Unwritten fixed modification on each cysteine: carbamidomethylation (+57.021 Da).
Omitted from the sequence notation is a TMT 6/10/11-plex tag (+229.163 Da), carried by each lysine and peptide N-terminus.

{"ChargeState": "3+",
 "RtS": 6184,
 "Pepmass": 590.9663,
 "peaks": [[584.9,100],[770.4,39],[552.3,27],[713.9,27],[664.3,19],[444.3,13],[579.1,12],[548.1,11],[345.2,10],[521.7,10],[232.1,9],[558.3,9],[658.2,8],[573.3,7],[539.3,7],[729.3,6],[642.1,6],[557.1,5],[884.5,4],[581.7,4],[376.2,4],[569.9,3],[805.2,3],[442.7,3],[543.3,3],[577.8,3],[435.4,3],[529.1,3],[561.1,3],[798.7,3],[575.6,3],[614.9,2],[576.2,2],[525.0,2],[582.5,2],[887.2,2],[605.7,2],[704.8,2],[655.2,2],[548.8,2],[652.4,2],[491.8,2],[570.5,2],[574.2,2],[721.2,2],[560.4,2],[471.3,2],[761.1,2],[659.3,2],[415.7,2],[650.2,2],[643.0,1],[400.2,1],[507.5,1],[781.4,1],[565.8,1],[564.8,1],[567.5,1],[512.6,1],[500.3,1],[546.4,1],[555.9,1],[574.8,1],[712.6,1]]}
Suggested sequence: SAST(+79.97)DLGTADVVLGR (confidence 0.35) or SAS(+79.97)TDLGTADVVLGR (confidence 0.35) or S(+79.97)ASTDLGTADVVLGR (confidence 0.20) or SASTDLGT(+79.97)ADVVLGR (confidence 0.10)
The peaks do not settle the modification site.
Protein match: R3H domain-containing protein 2 (R3hdm2, Q80TM6) | Taxon: Mus musculus | Measured neutral mass: 1769.877 Da
Peak labels for the leading candidate: precursor-18(3+) (584.9) | b13(2+) (770.4) | b12(2+) (713.9) | b11(2+) (664.3) | y4 (444.3) | b9-18(2+) (548.1) | y3 (345.2) | b8(2+) (521.7) | y2 (232.1) | y6 (658.2) | y7 (729.3) | b6 (884.5) | y5 (543.3) | b10(2+) (614.9) | y6 13C (659.3)

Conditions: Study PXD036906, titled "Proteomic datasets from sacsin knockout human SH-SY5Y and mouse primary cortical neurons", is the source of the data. Organism of origin: Mus musculus. Protease for the digest: trypsin. Fragmentation method: CID. Fragments were measured at unit resolution, so match them within 0.5 m/z.